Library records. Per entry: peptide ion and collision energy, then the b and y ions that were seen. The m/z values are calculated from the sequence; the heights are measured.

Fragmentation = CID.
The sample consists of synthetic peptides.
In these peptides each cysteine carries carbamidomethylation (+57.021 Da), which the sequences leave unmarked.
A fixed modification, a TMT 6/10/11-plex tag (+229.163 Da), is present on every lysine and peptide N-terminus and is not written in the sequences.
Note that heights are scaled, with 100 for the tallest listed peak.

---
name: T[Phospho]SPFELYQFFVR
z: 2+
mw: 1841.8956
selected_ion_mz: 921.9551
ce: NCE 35
ms2:
  - [274.187, 2, "y2"]
  - [411.184, 38, "b1"]
  - [421.256, 8, "y3"]
  - [430.227, 1, "y6²⁺"]
  - [551.290, 3, "y8²⁺"]
  - [568.324, 14, "y4"]
  - [595.269, 3, "b3"]
  - [673.351, 4, "y10²⁺"]
  - [696.383, 16, "y5"]
  - [742.337, 5, "b4"]
  - [859.446, 39, "y6"]
  - [972.530, 47, "y7"]
  - [984.464, 21, "b6"]
  - [1101.573, 14, "y8"]
  - [1147.527, 12, "b7"]
  - [1248.641, 11, "y9"]
  - [1275.586, 10, "b8"]
  - [1345.694, 100, "y10"]
  - [1422.654, 6, "b9"]
  - [1432.726, 100, "y11"]
  - [1569.723, 25, "b10"]
  - [1668.791, 7, "b11"]

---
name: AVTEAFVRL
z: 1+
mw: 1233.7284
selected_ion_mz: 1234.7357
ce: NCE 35
ms2:
  - [400.276, 3, "b2"]
  - [501.323, 21, "b3"]
  - [534.340, 1, "y4"]
  - [605.377, 57, "y5"]
  - [630.366, 90, "b4"]
  - [701.403, 21, "b5"]
  - [734.420, 19, "y6"]
  - [835.467, 1, "y7"]
  - [848.472, 33, "b6"]
  - [934.536, 3, "y8"]
  - [947.540, 48, "b7"]
  - [1103.641, 100, "b8"]

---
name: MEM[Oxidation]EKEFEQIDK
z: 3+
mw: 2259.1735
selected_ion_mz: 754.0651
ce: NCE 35
ms2:
  - [376.276, 80, "y1"]
  - [491.303, 40, "y2"]
  - [747.932, 40, "y8²⁺"]
  - [828.904, 20, "b9²⁺"]
  - [885.971, 40, "y10²⁺"]
  - [942.960, 100, "b11²⁺"]